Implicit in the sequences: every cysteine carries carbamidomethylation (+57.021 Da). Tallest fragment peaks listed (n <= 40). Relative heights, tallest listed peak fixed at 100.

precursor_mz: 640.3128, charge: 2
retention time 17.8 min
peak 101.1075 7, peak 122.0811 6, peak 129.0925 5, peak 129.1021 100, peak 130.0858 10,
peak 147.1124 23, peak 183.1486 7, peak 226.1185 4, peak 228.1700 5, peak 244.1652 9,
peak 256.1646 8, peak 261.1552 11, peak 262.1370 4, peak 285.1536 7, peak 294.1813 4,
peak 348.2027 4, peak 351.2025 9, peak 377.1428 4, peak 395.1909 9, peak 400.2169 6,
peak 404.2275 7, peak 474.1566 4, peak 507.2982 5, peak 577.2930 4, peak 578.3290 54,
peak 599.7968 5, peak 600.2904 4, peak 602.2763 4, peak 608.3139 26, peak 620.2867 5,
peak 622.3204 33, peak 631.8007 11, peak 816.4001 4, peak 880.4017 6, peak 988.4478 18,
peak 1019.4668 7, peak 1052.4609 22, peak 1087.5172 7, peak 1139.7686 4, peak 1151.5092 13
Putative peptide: KVGDIM[Oxidation]TEENK (confident)
Calculated mass: 1278.6126 Da
Intensity explained: 52%
Cleavages seen: 5 of 10
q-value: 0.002
Source protein: CBS domain-containing protein (AXG93_4751s1240, A0A176VE52)
Position in protein: 123-133
Observed mass: 1278.611 Da
Peptide ends: one end was not made by the enzyme
Residues whose order the peaks leave open: K1-V2, G3-D4, I5-M6, T7-E9
Fragment assignments: 101.11 a1; 129.10 y1-18; 130.09 y1-17; 147.11 y1; 228.17 b2; 261.16 y2; 400.22 b4; 602.28 y5-18; 608.31 p-64(2+); 620.29 y5; 631.80 p-17(2+); 880.40 y7; 1019.47 b9; 1052.46 y9; 1087.52 y10-64

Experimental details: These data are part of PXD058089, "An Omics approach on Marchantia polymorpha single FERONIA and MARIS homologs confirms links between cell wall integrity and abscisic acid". Origin (species): Marchantia polymorpha. Experimental condition: run type: fraction series; material: thallus with rhizoids; pooled conditions: Tak-1, Tak-2, Mpfer-1, Mpmri-1; extract: strong cation exchange fractionation; fraction: SCX fraction 6. The proteins underwent trypsin digestion. Setup: Q Exactive Plus, HCD.